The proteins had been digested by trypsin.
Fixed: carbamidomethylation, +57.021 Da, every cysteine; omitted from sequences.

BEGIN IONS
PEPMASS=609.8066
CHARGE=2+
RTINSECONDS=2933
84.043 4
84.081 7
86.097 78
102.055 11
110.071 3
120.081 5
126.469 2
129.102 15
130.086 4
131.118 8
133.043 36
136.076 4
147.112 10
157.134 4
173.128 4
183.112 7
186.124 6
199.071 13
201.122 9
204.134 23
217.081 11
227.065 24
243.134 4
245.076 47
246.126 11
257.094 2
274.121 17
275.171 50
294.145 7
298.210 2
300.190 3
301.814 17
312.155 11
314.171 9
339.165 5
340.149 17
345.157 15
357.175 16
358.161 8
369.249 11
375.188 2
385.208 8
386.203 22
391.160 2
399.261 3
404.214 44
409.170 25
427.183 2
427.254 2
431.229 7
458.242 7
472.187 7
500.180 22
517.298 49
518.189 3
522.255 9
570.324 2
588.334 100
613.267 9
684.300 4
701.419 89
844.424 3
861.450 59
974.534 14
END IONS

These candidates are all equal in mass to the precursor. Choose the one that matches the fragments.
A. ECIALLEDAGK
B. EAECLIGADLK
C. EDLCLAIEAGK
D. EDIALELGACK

Candidate C.

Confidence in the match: 0.99
Peak assignments:
  84.043 imm. E-H2O
  84.081 imm. K-NH3
  86.097 imm. L/I
  102.055 a1
  129.102 y1-H2O
  130.086 y1-NH3
  133.043 imm. C(cam)
  147.112 y1
  186.124 y2-H2O
  204.134 y2
  217.081 a2
  227.065 b2-H2O
  243.134 internal IE
  245.076 b2
  246.126 internal LC-CO
  274.121 internal LC
  275.171 y3
  298.210 internal LAI
  314.171 internal AIE
  340.149 b3-H2O
  345.157 internal CLA
  358.161 b3
  385.208 internal AIEA
  386.203 y4-H2O
  404.214 y4
  427.254 internal LAIE
  431.229 y8++
  458.242 internal LCLA
  500.180 b4-H2O
  517.298 y5
  518.189 b4
  570.324 y6-H2O
  588.334 y6
  613.267 b5-H2O
  684.300 b6-H2O
  701.419 y7
  844.424 y8-NH3
  861.450 y8
  974.534 y9